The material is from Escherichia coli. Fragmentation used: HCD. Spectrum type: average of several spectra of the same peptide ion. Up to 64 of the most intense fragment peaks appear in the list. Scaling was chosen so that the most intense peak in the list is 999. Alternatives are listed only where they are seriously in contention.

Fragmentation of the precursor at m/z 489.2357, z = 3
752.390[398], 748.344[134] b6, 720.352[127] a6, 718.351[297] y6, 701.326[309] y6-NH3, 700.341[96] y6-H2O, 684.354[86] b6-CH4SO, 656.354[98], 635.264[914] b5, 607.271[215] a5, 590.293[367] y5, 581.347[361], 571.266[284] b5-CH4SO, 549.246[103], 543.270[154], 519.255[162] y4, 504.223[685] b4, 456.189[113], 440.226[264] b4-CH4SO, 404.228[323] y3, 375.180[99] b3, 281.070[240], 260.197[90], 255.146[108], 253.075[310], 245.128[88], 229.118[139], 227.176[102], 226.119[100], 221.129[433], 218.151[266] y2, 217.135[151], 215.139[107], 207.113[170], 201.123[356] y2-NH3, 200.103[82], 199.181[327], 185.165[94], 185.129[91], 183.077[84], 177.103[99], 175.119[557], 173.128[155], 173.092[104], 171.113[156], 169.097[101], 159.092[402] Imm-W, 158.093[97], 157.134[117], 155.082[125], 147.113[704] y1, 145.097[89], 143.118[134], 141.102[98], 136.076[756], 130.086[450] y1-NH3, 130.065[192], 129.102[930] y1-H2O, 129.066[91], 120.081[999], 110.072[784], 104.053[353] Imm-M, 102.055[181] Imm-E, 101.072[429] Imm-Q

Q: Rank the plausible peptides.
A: {"RM[Oxidation]AEMIQADWAK": "99%"}